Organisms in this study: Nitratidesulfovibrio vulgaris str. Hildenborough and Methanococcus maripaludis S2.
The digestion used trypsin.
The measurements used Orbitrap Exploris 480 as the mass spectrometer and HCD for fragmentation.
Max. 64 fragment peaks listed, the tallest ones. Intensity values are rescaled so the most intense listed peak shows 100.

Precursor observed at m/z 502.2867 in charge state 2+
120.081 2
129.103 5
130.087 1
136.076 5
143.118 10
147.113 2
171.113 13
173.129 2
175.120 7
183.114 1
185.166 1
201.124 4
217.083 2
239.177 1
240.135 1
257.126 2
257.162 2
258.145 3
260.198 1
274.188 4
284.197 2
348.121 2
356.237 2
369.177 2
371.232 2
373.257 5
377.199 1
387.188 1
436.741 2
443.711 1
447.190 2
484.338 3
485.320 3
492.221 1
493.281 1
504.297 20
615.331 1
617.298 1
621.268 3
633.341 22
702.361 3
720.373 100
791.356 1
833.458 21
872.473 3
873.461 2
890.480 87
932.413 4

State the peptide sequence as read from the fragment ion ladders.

The precursor m/z of 502.2867 at charge 2+ translates to a neutral mass of 1002.559 Da.

We read the y series from the C-terminus, starting from water plus a proton (19.018):
y1 175.120: +156.102 = R
y2 274.188: +99.068 = V
y3 373.257: +99.069 = V
y4 504.297: +131.040 = M
y5 633.341: +129.044 = E
y6 720.373: +87.032 = S
y7 833.458: +113.085 = L/I
y8 890.480: +57.022 = G
From the end of the y ladder to the whole peptide (MH+): 113.09 = L/I

b series (read from the N-terminus; start 1.007, a proton):
b2 171.113: +170.106 = a mass that would fit A + V, or G + L/I
b3 284.197: +113.084 = L/I
b4 371.232: +87.035 = S

The peptide IGISEMVVR is the match, with a theoretical mass of 1002.553 Da. The ladders do not distinguish L from I.

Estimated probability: 99%
Annotation: 143.118 a2; 171.113 b2; 173.129 int. IS-CO; 175.120 y1; 183.114 int. IS-H2O; 201.124 int. IS; 217.083 int. SE; 240.135 int. GIS-H2O; 257.162 y2-NH3; 258.145 int. GIS; 274.188 y2; 284.197 b3; 348.121 int. SEM; 371.232 b4; 373.257 y3; 387.188 int. GISE; 436.741 y8-H2O^2; 447.190 int. SEMV; 493.281 precursor-H2O^2; 504.297 y4; 615.331 y5-H2O; 633.341 y5; 702.361 y6-H2O; 720.373 y6; 833.458 y7; 872.473 y8-H2O; 873.461 y8-NH3; 890.480 y8